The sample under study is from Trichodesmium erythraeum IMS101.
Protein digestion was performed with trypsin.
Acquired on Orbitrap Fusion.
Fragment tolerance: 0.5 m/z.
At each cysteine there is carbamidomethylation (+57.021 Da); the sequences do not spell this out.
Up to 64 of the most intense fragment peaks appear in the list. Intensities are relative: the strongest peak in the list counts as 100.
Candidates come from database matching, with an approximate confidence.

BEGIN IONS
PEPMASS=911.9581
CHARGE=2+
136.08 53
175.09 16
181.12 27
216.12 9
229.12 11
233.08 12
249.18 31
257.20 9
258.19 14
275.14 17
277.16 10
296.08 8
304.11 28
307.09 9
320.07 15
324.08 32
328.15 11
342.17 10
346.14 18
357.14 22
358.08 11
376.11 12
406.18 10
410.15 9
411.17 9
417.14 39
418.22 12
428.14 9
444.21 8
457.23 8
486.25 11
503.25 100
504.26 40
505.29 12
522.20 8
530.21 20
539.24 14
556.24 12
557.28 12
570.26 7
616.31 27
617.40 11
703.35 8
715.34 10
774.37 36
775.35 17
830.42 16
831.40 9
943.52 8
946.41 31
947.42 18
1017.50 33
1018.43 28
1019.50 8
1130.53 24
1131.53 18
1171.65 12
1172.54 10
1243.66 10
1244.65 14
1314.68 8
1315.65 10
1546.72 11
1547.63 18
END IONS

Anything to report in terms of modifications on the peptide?
Nope.

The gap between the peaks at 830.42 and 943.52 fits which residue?
Measured gap 113.10 versus residue mass 113.08: a match to leucine or isoleucine (L/I).

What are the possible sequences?
YCSQIDILDVLPMQK
Estimated confidence: secure

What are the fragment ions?
y2-H2O (257.20), y2-NH3 (258.19), y2 (275.14), a2 (296.08), b2-NH3 (307.09), b2 (324.08), y3 (406.18), b3 (411.17), y4-NH3 (486.25), y4 (503.25), y4 iso1 (504.26), b4-NH3 (522.20), b4 (539.24), y5 (616.31), y5 iso1 (617.40), y6 (715.34), y7 (830.42), y7 iso1 (831.40), y8 (943.52), y10 (1171.65), y10 iso1 (1172.54)